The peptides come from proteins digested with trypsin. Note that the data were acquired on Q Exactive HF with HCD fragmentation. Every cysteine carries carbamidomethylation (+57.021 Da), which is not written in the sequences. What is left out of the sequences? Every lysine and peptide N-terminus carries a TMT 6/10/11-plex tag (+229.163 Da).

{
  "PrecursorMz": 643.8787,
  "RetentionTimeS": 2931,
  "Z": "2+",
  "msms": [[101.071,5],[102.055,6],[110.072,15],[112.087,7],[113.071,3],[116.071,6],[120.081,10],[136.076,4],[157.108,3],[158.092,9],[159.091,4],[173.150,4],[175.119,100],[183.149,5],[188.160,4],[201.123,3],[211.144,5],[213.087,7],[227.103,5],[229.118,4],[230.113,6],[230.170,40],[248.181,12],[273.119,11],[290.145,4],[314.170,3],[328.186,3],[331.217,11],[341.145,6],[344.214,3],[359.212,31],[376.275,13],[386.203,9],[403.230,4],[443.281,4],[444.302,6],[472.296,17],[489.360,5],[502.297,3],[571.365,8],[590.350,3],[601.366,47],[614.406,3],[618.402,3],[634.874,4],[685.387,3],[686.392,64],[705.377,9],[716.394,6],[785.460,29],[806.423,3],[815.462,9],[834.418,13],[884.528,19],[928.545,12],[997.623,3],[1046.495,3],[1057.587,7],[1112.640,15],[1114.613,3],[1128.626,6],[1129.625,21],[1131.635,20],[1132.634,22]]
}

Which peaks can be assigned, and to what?
immonium E = 102.06, immonium R-NH3 = 112.09, y(1)-H2O+ = 157.11, y(1)-NH3+ = 158.09, y(1)+ = 175.12, int. LD-CO = 201.12, int. LD = 229.12, intact tag = 230.17, y(2)-NH3+ = 273.12, y(2)+ = 290.15, int. VDV = 314.17, int. IVD = 328.19, a(1)+ = 331.22, b(1)+ = 359.21, y(3)-NH3+ = 386.20, y(3)+ = 403.23, a(2)+ = 444.30, b(2)+ = 472.30, y(4)+ = 502.30, b(3)+ = 571.37, y(5)+ = 601.37, precursor-H2O++ = 634.87, b(4)+ = 686.39, y(6)+ = 716.39, b(5)+ = 785.46, y(7)+ = 815.46, b(6)+ = 884.53, y(8)+ = 928.55, b(8)+ = 1112.64

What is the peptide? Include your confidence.
EIVDVVLDR [confident]

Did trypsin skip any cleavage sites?
No.

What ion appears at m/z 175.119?
m/z 175.119 represents y(1)+, namely the last residue (R), charge 1+.

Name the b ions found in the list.
b1, b2, b3, b4, b5, b6 and b8.

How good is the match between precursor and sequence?
m/z calculated: 643.8795. Resulting error: -1.2 ppm.